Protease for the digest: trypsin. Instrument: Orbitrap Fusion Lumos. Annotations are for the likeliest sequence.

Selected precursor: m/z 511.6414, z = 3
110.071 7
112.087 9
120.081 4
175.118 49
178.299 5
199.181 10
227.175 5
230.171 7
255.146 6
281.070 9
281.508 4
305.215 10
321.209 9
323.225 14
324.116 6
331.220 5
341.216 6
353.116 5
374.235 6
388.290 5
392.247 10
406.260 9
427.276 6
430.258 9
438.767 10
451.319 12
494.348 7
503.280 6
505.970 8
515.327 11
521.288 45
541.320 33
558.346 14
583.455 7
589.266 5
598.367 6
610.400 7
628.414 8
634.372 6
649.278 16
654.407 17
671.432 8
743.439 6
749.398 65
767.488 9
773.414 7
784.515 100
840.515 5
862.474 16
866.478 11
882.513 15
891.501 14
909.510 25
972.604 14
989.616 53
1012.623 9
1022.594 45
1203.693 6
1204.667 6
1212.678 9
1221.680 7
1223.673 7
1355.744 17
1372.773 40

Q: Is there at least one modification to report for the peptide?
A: Reportable modification: yes; a TMTpro tag on the N-terminus.

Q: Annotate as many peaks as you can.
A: y1 +R (175.12), y2 +R (331.22), y4 +NI (558.35), y5 +L (671.43), y6 +L (784.52), y8 +ID (1012.62), b1 +(tmtpro)-S (392.25), b2 +E (521.29), b3 +I (634.37), b4 +D (749.40), y3-NH3 (427.28), y4-NH3 (541.32), y5-NH3 (654.41), y6-NH3 (767.49), y7-NH3 (882.51), b2-H2O (503.28), prec-NH3+++ (505.97), int LL-CO (199.18), int LL (227.18), int LLN (341.22), R-NH3 immonium (112.09), whole tag (305.22)

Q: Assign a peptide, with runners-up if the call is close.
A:
- (tmtpro)-SEIDLLNIRR - 0.99

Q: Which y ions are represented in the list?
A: y1, y2, y4, y5, y6 and y8.

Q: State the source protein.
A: Annexin A6 (Anxa6, P14824), residues 630 to 639.